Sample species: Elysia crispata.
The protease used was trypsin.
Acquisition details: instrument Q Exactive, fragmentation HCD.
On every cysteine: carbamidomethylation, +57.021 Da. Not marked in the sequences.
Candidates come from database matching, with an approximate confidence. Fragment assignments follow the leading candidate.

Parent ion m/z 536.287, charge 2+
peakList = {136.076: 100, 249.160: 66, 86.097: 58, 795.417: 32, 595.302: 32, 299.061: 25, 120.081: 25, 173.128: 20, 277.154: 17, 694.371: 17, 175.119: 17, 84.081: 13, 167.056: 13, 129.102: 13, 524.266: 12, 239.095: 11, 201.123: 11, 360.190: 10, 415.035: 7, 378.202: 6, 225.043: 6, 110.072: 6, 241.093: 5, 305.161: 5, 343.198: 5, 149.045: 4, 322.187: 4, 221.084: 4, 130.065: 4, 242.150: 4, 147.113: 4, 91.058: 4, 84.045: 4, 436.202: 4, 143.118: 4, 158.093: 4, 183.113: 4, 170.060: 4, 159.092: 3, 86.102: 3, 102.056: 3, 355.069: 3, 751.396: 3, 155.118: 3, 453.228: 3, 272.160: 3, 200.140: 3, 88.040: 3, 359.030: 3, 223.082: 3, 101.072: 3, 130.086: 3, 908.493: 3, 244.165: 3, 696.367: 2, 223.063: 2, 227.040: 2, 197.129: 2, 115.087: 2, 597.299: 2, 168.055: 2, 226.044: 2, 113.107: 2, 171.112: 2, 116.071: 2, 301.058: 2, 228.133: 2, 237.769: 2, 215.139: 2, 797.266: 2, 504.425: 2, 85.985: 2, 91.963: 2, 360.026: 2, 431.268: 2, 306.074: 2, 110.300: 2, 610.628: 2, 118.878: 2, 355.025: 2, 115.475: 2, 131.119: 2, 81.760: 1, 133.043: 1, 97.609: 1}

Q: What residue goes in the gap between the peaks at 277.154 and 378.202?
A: Taking the difference yields 101.048, in agreement with threonine (T), residue mass 101.048.

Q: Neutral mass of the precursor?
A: Applying (m/z − 1.00728) × 2 yields 1070.559 Da.

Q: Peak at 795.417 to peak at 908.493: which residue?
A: That is a gap of 113.076, so it matches leucine or isoleucine (L/I) (residue mass 113.084).

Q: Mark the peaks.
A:
175.119: y1+
322.187: y2+
453.228: y3+
524.266: y4+
595.302: y5+
694.371: y6+
795.417: y7+
908.493: y8+
277.154: b2+
378.202: b3+
158.093: y1-NH3+
305.161: y2-NH3+
436.202: y3-NH3+
360.190: b3-H2O+
249.160: a2+
143.118: internal VA-CO
171.112: internal VA
173.128: internal TV-CO
183.113: internal TV-H2O
197.129: internal LT-H2O
201.123: internal TV
215.139: internal LT
242.150: internal VAA
272.160: internal TVA
343.198: internal TVAA
86.097: imm(L/I)
120.081: imm(F)
136.076: imm(Y)

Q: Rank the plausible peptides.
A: YLTVAAMFR
P(correct): 99%

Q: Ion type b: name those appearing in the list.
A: b2 and b3.